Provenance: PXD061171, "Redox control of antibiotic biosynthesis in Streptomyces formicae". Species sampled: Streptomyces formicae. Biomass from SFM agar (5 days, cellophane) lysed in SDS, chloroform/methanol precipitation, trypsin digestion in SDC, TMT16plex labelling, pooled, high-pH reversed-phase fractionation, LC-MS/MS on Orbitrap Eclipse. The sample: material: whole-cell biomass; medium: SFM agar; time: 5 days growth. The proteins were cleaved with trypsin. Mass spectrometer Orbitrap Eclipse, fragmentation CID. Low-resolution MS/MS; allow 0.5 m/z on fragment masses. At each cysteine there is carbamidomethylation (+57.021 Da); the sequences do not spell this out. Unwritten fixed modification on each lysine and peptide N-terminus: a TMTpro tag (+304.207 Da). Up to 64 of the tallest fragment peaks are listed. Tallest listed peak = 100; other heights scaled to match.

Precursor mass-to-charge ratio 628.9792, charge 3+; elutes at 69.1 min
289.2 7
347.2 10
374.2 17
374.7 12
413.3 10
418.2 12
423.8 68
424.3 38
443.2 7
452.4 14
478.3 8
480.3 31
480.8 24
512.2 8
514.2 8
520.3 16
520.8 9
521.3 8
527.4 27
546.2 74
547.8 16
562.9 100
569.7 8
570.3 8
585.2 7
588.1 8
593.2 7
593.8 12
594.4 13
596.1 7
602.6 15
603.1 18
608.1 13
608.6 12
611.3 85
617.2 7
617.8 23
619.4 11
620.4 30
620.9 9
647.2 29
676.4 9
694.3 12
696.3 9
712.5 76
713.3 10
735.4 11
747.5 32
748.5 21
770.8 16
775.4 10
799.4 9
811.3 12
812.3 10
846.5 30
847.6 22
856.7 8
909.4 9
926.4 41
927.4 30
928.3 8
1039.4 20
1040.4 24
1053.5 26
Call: NSIGAVLDDDEYNR
Estimated probability: 99%
Molecular formula: C73[13C]7H126N20[15N]2O30
Monoisotopic mass: 1883.9186 Da
Error: -1.5 ppm
Intensity explained: 27%
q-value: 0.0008
Species: Streptomyces formicae
Precursor neutral mass: 1883.916 Da
Stretches of unproven order: N1-I3, D10-E11, N13-R14
Ions assigned:
289.2 → y2
423.8 → b6(2+)
452.4 → y3
478.3 → a2
480.3 → b7(2+)
520.3 → y8(2+)
569.7 → y9(2+)
619.4 → b3
676.4 → b4
696.3 → y5
747.5 → b5
811.3 → y6
846.5 → b6
926.4 → y7
927.4 → y7+i
1039.4 → y8